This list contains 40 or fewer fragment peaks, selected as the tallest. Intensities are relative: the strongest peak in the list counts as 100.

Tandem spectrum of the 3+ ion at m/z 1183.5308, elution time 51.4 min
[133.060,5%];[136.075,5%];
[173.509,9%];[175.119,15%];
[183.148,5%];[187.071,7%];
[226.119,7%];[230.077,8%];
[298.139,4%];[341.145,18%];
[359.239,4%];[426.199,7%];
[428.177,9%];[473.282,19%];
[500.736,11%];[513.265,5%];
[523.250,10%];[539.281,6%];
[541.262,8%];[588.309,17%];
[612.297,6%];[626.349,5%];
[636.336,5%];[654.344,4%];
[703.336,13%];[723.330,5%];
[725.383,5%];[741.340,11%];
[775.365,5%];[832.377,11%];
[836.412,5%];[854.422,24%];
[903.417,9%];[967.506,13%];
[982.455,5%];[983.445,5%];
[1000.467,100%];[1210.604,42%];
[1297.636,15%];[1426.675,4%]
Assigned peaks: 136.08 [immonium Y], 175.12 [y1], 183.15 [a2], 226.12 [internal-PQ], 230.08 [internal-DN], 298.14 [internal-PAE], 341.15 [internal-PQD], 359.24 [y3], 428.18 [internal-PQDS], 473.28 [y4], 500.74 [y9²⁺], 513.27 [a5], 523.25 [b5-H2O], 541.26 [b5], 588.31 [y5], 612.30 [internal-PQDSIA], 626.35 [a6], 636.34 [b6-H2O], 654.34 [b6], 703.34 [y6], 725.38 [b7], 832.38 [y7], 836.41 [b8-H2O], 854.42 [b8], 903.42 [y8], 967.51 [b9], 982.46 [y9-H2O], 983.45 [y9-NH3], 1000.47 [y9], 1210.60 [y11], 1297.64 [y12], 1426.68 [y13]
Sequences that fit: {"IPQDSIAEIYNQC(+57.02)EEQGM(+15.99)ESPLPAEDDNAIR": "99%"}
Modified residues: carbamidomethylation on C13 and oxidation on M18
Cleavages seen: 16 of 30
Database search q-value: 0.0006
Protein match: Nuclear pore complex protein Nup107 (NUP107, P57740)
Protein positions: 715-745
Protein's organism: Homo sapiens
Residues the ladder does not order: I1-S5, Y10-M18, P21-L22, A29-I30

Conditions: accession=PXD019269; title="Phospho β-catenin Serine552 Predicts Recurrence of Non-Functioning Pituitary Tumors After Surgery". The sample was obtained from Homo sapiens. The sample: material: pituitary tumour tissue; clinical group: non-functioning pituitary tumour; extract: TiO2 phosphopeptide enrichment; tmt channels: non-invasive/non-recurrent (126), invasive (127, 129), recurrent (130); fraction: bRPLC fraction 12. The protease here was trypsin. Spectra were recorded on LTQ Orbitrap using HCD fragmentation.